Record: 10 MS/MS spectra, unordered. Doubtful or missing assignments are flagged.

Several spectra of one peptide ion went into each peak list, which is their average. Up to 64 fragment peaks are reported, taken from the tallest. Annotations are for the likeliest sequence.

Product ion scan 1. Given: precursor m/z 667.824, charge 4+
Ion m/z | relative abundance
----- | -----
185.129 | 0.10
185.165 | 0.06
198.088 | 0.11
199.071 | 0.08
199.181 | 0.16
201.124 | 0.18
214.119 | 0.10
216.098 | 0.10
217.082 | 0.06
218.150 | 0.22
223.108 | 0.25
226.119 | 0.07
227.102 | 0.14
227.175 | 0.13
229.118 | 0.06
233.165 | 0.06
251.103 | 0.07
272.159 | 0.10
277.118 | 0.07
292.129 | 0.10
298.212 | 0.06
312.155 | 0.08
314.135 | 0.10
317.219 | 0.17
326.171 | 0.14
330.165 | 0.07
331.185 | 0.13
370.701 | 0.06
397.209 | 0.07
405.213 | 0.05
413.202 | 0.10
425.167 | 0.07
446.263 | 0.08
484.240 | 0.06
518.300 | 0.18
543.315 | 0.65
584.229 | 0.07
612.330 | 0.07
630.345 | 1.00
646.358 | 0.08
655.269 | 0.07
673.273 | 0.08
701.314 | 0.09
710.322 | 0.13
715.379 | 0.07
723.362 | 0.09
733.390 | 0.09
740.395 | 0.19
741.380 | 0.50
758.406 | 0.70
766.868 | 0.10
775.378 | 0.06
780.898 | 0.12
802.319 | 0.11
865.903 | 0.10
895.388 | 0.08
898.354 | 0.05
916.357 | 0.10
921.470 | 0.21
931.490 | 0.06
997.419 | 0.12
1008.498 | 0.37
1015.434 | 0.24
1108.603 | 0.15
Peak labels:
198.088	QS-H2O internal
201.124	y2-NH3
214.119	NV internal
216.098	QS internal
217.082	a2
218.150	y2
223.108	SY-CO internal
227.102	PE internal
229.118	EV internal
251.103	SY internal
272.159	y5++
277.118	EF internal
292.129	YQ internal
314.135	SPE internal
317.219	y3
326.171	PEV internal
370.701	y7-H2O++
397.209	PEVA internal
405.213	KEF internal
413.202	SPEV internal
446.263	y4
518.300	KEFL internal
543.315	y5
584.229	b5-H2O
612.330	y6-H2O
630.345	y6
655.269	b6-H2O
673.273	b6
701.314	b12-H2O++
710.322	b12++
740.395	y7-H2O
741.380	y7-NH3
758.406	y7
766.868	b13++
802.319	b7
865.903	b15-NH3++
898.354	b8-H2O
916.357	b8
921.470	y8
997.419	b9-H2O
1008.498	y9
1015.434	b9
First choice: EDNKN[Deamidated]AENVKEFLQSYQSPEVAK
Estimated probability: 50%
Other contenders: EDN[Deamidated]KNAENVKEFLQSYQSPEVAK, probability 50%

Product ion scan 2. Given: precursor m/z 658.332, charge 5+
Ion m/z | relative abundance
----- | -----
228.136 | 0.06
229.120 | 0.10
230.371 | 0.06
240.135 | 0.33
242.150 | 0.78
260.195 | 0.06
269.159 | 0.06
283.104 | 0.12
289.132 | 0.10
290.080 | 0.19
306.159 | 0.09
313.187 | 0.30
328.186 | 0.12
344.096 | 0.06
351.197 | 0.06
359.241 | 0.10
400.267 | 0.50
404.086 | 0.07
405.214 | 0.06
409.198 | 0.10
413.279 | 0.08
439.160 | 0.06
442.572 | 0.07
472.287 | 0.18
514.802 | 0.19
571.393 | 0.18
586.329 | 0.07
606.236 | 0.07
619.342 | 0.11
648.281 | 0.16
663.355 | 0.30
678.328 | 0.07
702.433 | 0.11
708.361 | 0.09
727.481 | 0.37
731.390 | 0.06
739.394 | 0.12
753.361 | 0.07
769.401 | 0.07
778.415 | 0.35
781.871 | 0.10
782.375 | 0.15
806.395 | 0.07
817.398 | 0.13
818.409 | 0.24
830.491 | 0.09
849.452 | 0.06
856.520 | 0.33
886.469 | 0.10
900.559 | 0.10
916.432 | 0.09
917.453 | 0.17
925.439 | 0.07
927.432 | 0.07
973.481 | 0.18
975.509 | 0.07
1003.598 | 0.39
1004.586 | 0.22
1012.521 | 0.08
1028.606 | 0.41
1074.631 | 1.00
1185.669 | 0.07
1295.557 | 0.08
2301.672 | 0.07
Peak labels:
240.135	PAA internal
242.150	ALG internal
289.132	b4-H2O++
306.159	y8+++
313.187	AALG internal
400.267	y3
409.198	b3
442.572	y13+++
586.329	y5
648.281	b11++
663.355	y13++
708.361	b5
753.361	b13++
769.401	y23+++
781.871	b14++
782.375	b14++ M+1
817.398	y7
925.439	b16++
973.481	y9
1295.557	b11
First choice: DRHWINC[Carbamidomethyl]GQAGPLGWTIPAALGVC[Carbamidomethyl]AADPKR
Estimated probability: 90%
Other contenders: nothing close

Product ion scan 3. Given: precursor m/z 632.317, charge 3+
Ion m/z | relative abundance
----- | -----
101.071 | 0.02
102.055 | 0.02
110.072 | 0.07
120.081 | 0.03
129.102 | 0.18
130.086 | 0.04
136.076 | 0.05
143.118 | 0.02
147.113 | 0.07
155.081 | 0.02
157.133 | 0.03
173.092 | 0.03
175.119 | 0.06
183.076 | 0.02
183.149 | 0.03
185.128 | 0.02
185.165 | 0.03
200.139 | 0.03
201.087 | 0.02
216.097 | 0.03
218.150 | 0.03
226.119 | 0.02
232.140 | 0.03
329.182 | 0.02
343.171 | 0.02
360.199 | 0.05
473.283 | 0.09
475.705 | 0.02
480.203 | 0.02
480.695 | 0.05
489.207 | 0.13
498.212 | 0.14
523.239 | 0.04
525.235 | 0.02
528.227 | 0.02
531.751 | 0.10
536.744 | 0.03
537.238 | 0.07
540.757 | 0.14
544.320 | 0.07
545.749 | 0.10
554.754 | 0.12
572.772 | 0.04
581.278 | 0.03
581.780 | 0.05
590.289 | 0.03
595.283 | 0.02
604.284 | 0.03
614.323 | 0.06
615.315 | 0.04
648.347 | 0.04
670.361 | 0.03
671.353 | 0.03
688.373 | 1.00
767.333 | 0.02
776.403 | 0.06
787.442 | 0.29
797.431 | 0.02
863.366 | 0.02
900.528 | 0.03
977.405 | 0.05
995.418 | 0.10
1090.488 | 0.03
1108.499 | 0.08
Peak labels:
101.071	imm. Q
102.055	a1
110.072	imm. H
157.133	AL-CO internal
173.092	a2
175.119	y1
183.076	b2-H2O
185.128	AL internal
200.139	AK internal
201.087	b2
216.097	GSA internal
232.140	y2
329.182	b3
343.171	y3-NH3
360.199	y3
473.283	y4
489.207	b10-H2O++
498.212	b10++
544.320	y5
545.749	b11-H2O++
554.754	b11++
595.283	b12-H2O++
604.284	b12++
614.323	y6-NH3
670.361	y7-H2O
671.353	y7-NH3
688.373	y7
767.333	b7
787.442	y8
863.366	b9-H2O
900.528	y9
977.405	b10-H2O
995.418	b10
1090.488	b11-H2O
1108.499	b11
First choice: EAKDHGEGGNLVGSALQGR
Estimated probability: 99%
Other contenders: nothing close

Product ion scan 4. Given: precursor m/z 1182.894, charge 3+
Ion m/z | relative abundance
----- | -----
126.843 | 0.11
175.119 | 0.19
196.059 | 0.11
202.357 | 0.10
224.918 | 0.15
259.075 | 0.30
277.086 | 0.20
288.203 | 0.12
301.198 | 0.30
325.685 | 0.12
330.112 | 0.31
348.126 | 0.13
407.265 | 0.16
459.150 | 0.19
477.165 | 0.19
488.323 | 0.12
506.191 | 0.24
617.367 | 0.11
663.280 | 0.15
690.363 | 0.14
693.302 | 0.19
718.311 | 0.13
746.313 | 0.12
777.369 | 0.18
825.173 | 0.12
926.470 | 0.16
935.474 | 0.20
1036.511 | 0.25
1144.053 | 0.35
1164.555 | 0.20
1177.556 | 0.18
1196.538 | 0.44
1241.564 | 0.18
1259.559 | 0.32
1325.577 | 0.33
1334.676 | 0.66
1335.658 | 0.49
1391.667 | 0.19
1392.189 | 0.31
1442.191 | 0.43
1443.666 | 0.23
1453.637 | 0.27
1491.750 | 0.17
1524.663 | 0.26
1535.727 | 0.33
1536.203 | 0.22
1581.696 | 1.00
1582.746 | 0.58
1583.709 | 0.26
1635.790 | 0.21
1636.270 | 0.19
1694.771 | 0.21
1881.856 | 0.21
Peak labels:
175.119	y1
259.075	b2-H2O
277.086	b2
288.203	y2
330.112	b3-H2O
348.126	b3
407.265	PPVI internal
459.150	b4-H2O
477.165	b4
488.323	y4
617.367	y5
663.280	b6
718.311	y12-H2O++
746.313	b7-H2O
777.369	b14++
935.474	y8
1036.511	y9
1144.053	y20++
1196.538	y10
1325.577	y11
1334.676	y23++
1392.189	y24++
1453.637	y12
1524.663	y13
1535.727	y27++
1536.203	y27++ M+1
1581.696	y14
1635.790	y29++
1636.270	y29++ M+1
1694.771	y15
First choice: EM[Oxidation]AESVTN[Deamidated]PQRPPVIWIGAQEC[Carbamidomethyl]TGC[Carbamidomethyl]TESLLR
Estimated probability: 99%
Other contenders: nothing close

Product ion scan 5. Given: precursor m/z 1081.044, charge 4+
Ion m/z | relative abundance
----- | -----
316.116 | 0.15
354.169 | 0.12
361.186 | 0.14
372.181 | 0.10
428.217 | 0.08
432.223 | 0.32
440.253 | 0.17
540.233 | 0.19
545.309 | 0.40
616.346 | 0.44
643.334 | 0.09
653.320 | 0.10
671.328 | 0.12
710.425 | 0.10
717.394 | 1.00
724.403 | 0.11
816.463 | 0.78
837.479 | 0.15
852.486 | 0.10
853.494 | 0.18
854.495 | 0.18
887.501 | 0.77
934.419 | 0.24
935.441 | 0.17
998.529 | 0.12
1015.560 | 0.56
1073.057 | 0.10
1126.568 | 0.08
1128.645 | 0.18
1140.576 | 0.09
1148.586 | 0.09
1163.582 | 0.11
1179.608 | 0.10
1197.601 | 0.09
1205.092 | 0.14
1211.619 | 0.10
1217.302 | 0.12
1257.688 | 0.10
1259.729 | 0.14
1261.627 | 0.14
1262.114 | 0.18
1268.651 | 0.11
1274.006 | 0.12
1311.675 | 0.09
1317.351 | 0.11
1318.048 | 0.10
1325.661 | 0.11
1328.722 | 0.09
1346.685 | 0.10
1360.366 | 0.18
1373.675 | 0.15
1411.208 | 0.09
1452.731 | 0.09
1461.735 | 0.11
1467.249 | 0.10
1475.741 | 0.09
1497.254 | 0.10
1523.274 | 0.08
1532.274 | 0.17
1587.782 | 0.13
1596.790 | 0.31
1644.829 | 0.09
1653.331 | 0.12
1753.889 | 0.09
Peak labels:
316.116	EEG internal
354.169	b3-H2O
361.186	y3
372.181	b3
432.223	y4
540.233	b5-H2O
545.309	y5
616.346	y6
643.334	a6
653.320	b6-H2O
671.328	b6
717.394	y7
816.463	y8
887.501	y9
998.529	y10-NH3
1015.560	y10
1128.645	y11
1140.576	b19++
1257.688	y12
1268.651	b21++
1317.351	y35+++
1328.722	y13
1360.366	y36+++
1411.208	y25-H2O++
1452.731	b24-H2O++
1461.735	b24++
1497.254	b25++
1644.829	b28-H2O++
First choice: EIEEGLINN[Deamidated]QILDVRERQEQQEQEAAELQAVTAIAEGR
Estimated probability: 45%
Other contenders: EIEEGLIN[Deamidated]NQILDVRERQEQQEQEAAELQAVTAIAEGR, probability 45%

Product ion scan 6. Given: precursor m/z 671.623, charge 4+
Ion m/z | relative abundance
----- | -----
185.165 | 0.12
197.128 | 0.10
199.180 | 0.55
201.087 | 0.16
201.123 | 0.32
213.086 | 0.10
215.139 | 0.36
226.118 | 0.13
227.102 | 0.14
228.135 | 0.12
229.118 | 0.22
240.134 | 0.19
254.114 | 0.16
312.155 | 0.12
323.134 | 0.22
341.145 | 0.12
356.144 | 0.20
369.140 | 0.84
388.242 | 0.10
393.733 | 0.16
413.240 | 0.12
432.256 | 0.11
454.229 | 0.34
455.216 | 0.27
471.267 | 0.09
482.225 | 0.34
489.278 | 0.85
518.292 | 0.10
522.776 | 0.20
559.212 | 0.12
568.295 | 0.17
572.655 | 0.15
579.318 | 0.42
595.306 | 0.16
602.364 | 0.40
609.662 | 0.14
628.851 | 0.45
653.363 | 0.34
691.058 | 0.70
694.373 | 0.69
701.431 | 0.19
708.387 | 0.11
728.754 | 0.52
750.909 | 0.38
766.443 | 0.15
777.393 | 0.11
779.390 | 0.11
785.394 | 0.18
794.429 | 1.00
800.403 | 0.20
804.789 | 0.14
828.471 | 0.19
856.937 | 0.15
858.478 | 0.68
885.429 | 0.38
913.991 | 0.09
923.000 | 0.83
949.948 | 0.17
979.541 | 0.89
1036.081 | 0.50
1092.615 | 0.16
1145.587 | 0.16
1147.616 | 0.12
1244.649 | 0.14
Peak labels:
201.087	b2
201.123	SL internal
229.118	DI internal
254.114	b3-H2O
369.140	b4-H2O
388.242	y3
393.733	y7++
413.240	ADII internal
482.225	b5-H2O
522.776	y9++
572.655	y15+++
579.318	y10++
595.306	b6-H2O
628.851	y11++
653.363	y17+++
691.058	y18+++
694.373	y12++
708.387	b7-H2O
728.754	y19+++
750.909	y13++
766.443	y20+++
794.429	y14++
804.789	y21+++
828.471	y22+++
858.478	y15++
913.991	y16-H2O++
923.000	y16++
979.541	y17++
1036.081	y18++
First choice: EAADIILLEKSLMVLEEGVIEGRR
Estimated probability: 99%
Other contenders: nothing close

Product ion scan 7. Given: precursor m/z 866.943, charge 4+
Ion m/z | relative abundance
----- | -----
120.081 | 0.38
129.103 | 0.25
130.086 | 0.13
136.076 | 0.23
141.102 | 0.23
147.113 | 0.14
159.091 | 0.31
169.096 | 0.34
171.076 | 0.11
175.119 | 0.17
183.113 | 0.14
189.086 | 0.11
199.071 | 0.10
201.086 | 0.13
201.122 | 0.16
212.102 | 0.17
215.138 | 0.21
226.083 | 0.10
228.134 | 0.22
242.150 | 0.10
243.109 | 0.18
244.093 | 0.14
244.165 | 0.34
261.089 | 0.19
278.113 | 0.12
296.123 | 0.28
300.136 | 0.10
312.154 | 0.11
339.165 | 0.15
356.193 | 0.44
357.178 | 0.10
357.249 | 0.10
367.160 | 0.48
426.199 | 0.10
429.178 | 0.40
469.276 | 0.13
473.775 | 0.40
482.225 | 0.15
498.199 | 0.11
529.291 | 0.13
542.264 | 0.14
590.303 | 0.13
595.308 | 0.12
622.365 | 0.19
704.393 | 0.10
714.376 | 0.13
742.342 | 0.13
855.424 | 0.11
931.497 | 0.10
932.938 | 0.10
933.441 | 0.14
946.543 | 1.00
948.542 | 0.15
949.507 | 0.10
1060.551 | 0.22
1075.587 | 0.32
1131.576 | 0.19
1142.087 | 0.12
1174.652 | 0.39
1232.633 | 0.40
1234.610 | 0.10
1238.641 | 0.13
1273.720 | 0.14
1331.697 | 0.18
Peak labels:
129.103	y1-H2O
130.086	y1-NH3
147.113	y1
159.091	imm. W
171.076	a2
199.071	b2
244.165	y2
278.113	b3-H2O
296.123	b3
339.165	a4
357.249	y3
367.160	b4
473.775	y8++
529.291	y9-H2O++
590.303	PNIHQ internal
622.365	y5
946.543	y8
949.507	y17++
1075.587	y9
1142.087	y20++
1174.652	y10
1273.720	y11
First choice: E[Glu->pyro-Glu]SPAM[Oxidation]EIAELIAQWHSGETLVVEPNIHQLPK
Estimated probability: 85%
Other contenders: nothing close

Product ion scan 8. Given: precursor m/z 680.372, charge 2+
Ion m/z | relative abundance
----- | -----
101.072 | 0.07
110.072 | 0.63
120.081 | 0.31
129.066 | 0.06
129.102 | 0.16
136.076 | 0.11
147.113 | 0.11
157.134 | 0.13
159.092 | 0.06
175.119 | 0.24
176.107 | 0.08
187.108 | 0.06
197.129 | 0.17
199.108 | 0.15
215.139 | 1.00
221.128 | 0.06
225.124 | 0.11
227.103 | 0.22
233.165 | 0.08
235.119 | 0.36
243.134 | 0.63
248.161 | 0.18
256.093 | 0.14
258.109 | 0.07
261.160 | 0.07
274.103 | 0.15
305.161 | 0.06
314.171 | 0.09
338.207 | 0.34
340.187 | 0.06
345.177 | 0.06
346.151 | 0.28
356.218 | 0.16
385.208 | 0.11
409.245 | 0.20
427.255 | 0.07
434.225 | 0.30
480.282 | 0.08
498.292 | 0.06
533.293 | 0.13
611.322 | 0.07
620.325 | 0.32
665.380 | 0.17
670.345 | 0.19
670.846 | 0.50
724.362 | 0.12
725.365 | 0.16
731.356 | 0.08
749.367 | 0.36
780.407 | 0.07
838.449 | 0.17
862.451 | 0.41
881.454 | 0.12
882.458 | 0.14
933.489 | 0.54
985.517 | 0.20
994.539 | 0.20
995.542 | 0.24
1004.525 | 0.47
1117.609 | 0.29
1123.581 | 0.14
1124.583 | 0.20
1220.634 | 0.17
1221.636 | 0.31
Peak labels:
129.102	y1-H2O
147.113	y1
187.108	SV internal
215.139	a2
225.124	b2-H2O
243.134	b2
248.161	y2
314.171	ALE internal
338.207	b3-H2O
356.218	b3
385.208	AALE internal
409.245	b4-H2O
427.255	b4
434.225	y4
480.282	b5-H2O
498.292	b5
533.293	y5
620.325	y6
731.356	y7-H2O
749.367	y7
862.451	y8
933.489	y9
1004.525	y10
1117.609	y11
First choice: EILAALESVGETK
Estimated probability: 99%
Other contenders: nothing close

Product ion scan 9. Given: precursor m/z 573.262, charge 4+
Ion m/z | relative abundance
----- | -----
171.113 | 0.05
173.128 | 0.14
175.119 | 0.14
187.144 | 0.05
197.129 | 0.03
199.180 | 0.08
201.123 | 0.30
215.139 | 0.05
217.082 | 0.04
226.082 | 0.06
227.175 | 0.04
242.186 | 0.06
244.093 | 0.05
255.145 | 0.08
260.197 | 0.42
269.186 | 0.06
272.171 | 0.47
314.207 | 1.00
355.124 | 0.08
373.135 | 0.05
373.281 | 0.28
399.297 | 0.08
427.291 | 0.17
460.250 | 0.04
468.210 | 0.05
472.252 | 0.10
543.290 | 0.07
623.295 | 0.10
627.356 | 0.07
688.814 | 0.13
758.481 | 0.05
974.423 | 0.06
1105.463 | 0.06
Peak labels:
175.119	y1
226.082	b2-H2O
244.093	b2
255.145	y2-NH3
272.171	y2
355.124	b3-H2O
373.135	b3
468.210	b4-H2O
472.252	y4
543.290	y5
623.295	y12++
688.814	y13++
First choice: ENELEEAVMSDRDTGAAAEPR
Estimated probability: 90%
Other contenders: nothing close

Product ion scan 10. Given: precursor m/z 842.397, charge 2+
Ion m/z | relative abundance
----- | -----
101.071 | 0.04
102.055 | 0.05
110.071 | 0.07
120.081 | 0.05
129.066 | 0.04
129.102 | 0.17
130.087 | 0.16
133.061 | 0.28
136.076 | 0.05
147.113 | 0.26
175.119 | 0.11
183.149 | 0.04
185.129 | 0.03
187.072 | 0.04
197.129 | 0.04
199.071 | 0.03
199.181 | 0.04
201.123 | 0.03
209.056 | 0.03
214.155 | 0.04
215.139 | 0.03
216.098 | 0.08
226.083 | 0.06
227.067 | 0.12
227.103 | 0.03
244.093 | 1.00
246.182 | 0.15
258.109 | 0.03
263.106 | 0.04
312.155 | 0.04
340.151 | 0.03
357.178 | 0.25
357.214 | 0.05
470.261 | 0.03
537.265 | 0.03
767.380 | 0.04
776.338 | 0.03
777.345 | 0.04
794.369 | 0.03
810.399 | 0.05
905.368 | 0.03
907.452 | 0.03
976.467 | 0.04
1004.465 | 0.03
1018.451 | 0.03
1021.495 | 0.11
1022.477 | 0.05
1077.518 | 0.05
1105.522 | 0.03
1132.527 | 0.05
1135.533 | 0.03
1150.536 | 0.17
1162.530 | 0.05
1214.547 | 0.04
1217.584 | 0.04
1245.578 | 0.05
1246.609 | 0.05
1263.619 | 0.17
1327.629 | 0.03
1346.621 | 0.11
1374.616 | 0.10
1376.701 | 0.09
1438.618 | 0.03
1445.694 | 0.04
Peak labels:
101.071	imm. Q
102.055	imm. E
129.102	y1-H2O
130.087	y1-NH3
147.113	y1
187.072	EG internal
216.098	a2
226.083	b2-H2O
227.067	b2-NH3
244.093	b2
246.182	y2
258.109	QE internal
340.151	b3-NH3
357.178	b3
357.214	y3-H2O
470.261	b4
810.399	precursor-CH4SO++
976.467	b8
1077.518	a9
1105.522	b9
1150.536	y10-CH4SO
1162.530	b10
1214.547	y10
1245.578	b11-CH4SO
1263.619	y11-CH4SO
1327.629	y11
1374.616	b12-CH4SO
1376.701	y12-CH4SO
1438.618	b12
First choice: DQLLENLQEGM[Oxidation]EVK and a sodium ion in place of a proton (+21.982 Da), position not fixed by the fragments
Estimated probability: 99%
Other contenders: nothing close

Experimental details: Sample organism: Escherichia coli. Precursors were fragmented using HCD.